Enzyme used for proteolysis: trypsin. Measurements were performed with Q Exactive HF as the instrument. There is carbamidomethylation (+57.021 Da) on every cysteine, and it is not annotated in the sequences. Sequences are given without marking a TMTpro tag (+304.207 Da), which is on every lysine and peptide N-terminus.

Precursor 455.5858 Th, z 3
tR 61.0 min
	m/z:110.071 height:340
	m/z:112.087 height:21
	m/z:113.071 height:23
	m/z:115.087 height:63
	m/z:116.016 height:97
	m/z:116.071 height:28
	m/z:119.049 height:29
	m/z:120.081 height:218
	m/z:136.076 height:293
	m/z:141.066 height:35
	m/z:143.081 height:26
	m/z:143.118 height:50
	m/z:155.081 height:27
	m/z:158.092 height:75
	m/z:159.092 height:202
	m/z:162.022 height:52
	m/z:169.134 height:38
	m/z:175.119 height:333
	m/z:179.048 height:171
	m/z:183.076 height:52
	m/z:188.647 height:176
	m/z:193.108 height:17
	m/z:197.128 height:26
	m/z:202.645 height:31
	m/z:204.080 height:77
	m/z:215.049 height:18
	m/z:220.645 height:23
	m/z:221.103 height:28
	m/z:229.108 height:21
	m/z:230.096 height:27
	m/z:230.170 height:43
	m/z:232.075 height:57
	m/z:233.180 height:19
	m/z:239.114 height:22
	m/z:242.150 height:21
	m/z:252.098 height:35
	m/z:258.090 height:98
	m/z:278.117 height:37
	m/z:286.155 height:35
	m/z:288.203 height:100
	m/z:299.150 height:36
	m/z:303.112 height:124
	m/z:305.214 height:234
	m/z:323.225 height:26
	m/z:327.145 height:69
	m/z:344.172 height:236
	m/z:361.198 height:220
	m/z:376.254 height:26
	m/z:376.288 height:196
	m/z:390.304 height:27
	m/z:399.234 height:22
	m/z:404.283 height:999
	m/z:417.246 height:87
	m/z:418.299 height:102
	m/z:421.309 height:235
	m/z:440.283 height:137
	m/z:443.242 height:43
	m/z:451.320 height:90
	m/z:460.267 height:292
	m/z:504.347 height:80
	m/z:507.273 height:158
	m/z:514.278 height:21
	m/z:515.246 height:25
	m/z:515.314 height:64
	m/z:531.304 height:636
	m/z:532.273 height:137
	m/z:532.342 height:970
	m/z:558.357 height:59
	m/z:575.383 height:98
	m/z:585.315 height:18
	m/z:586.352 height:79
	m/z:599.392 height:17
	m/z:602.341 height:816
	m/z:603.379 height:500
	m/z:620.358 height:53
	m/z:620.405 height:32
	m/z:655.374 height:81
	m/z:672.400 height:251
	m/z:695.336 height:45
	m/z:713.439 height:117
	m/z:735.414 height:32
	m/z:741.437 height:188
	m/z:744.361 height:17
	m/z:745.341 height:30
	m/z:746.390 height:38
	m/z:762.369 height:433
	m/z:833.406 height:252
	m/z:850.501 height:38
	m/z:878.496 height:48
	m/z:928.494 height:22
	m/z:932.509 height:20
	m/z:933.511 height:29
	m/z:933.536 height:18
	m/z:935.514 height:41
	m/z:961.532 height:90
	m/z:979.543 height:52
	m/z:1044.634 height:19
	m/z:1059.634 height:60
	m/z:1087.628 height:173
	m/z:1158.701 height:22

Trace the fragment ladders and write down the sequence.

The precursor's neutral mass is 1363.736 Da, given m/z 455.5858 and charge 3+.

In the y series, reading runs from the C-terminus and begins at water plus a proton (19.018):
y1 175.119: +156.101 = R
y2 361.198: +186.079 = W
y3 460.267: +99.069 = V
y4 531.304: +71.037 = A
y5 602.341: +71.037 = A
y6 762.369: +160.028 = C(+57.02)
y7 833.406: +71.037 = A
The gap from the last y ion to the whole peptide (MH+) is 531.34, which corresponds to a gap consistent with A + R, or L/I + N, or Q + V, after taking off the terminal +304.21

The b ions, taken from the N-terminus, build up from a proton (1.007):
b1 404.283: +403.276 = V with the terminal +304.21
b2 532.342: +128.059 = Q
b3 603.379: +71.037 = A

Record: peptide VQACAAVWR, matched; mass 1363.736 Da, calculated.

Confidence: high
Annotation: 404.283 = b1, 532.342 = b2, 602.341 = y5, 531.304 = y4, 603.379 = b3, 762.369 = y6, 175.119 = y1, 460.267 = y3, 833.406 = y7, 344.172 = y2-NH3, 305.214 = tag ion, 361.198 = y2, 159.092 = immonium W, 376.288 = a1, 303.112 = int. ACA, 575.383 = a3, 504.347 = a2, 586.352 = b3-NH3, 204.080 = int. AC-CO, 158.092 = y1-NH3, 515.314 = b2-NH3, 115.087 = int. AA-CO, 232.075 = int. AC, 443.242 = y3-NH3, 286.155 = int. VW, 745.341 = y6-NH3, 143.081 = int. AA, 112.087 = immonium R-NH3, 242.150 = int. AAV, 514.278 = y4-NH3, 585.315 = y5-NH3